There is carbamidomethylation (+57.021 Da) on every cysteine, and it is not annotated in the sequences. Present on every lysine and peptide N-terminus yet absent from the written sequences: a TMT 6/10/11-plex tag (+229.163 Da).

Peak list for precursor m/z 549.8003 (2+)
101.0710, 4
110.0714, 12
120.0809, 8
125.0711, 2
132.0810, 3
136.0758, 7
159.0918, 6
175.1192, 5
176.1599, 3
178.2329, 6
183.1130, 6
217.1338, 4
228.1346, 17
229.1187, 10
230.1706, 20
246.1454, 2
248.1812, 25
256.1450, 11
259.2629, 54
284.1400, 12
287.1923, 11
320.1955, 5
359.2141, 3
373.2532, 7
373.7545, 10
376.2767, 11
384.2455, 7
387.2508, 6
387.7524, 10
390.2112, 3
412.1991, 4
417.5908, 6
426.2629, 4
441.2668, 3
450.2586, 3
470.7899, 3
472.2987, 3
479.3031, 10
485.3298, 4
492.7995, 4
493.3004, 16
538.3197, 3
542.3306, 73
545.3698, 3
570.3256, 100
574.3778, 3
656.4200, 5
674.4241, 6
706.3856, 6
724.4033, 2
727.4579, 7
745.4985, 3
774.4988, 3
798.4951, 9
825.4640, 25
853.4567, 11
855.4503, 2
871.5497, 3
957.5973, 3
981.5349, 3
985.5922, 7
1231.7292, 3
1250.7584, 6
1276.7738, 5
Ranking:
* GPWPWQV 70%
* something else 30%
Peak assignments: 246.1454 -> y2+; 287.1923 -> b1+; 384.2455 -> b2+; 570.3256 -> b3+; 853.4567 -> b5+; 228.1346 -> y2-H2O+; 229.1187 -> y2-NH3+; 542.3306 -> a3+; 825.4640 -> a5+; 412.1991 -> internal PWQ; 101.0710 -> imm. Q; 159.0918 -> imm. W; 230.1706 -> tag ion

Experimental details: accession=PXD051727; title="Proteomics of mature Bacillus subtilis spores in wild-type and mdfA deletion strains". The sample under study is from Bacillus subtilis PY79. Conditions of this sample: strain: PY79; material: mature spores; extract: high pH reversed-phase peptide fraction; fraction: 7. The proteins had been digested by trypsin. Measured on Orbitrap Fusion.